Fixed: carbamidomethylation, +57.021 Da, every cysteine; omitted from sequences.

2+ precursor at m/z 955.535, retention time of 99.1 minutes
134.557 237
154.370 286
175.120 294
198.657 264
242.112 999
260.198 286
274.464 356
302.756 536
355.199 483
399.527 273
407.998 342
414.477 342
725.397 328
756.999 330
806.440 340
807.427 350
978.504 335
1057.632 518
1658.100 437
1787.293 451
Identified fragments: 260.198 [y2] | 1057.632 [y10] | 242.112 [b3] | 355.199 [b4]
Putative peptide: [+42.0106]-AAGLEQLQGLLQSLGELK
Chance of being right: 0.90
Modified residues: acetylation on the N-terminus | Calculated monoisotopic mass: 1909.0520 Da | Share of listed intensity explained: 29% | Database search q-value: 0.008 | From protein: Reticulon-like protein (Rtnl1-RD, C6TP45) | Residues: 2-19 | Taxon: Drosophila melanogaster | Neutral mass: 1909.055 Da

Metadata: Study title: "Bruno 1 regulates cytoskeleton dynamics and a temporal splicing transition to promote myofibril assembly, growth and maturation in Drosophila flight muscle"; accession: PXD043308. Derived from Drosophila melanogaster. Conditions of this sample: material: flight muscle. Proteins were cut into peptides with trypsin. Data were collected with HCD fragmentation on Q Exactive HF.